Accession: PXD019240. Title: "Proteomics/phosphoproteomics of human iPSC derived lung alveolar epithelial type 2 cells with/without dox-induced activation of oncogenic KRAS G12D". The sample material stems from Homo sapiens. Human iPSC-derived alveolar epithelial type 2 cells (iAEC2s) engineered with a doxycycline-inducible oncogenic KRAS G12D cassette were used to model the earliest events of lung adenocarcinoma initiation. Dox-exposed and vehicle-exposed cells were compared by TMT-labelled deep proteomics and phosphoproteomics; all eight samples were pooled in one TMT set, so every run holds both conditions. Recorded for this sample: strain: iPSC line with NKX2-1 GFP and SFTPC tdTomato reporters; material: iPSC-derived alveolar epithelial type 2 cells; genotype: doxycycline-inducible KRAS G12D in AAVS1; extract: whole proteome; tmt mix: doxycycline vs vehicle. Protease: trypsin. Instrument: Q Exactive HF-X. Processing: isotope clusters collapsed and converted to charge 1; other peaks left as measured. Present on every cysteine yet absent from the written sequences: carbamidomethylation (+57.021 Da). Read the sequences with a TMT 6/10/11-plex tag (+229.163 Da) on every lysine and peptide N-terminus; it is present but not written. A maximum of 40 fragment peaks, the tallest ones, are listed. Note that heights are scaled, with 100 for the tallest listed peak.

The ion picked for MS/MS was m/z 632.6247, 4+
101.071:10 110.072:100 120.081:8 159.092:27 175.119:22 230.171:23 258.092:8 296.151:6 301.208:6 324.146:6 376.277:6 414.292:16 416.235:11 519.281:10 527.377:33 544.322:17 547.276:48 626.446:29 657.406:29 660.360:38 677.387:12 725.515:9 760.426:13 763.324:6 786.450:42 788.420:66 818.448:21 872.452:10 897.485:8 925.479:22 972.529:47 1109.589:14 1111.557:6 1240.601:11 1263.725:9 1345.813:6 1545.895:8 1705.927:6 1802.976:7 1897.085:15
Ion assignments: 230.171 cleaved tag; 301.208 b1; 376.277 y1; 414.292 b2; 527.377 b3; 626.446 b4; 725.515 b5; 818.448 y5; 1345.813 y8; 1545.895 y10; 1705.927 y11; 1802.976 y12
ID: ALIVVPCAEGKIPEESK (confidence 0.99)
Elemental formula: C105[13C]12H198N23[15N]3O32S; Taxon: Homo sapiens; Neutral mass: 2526.470 Da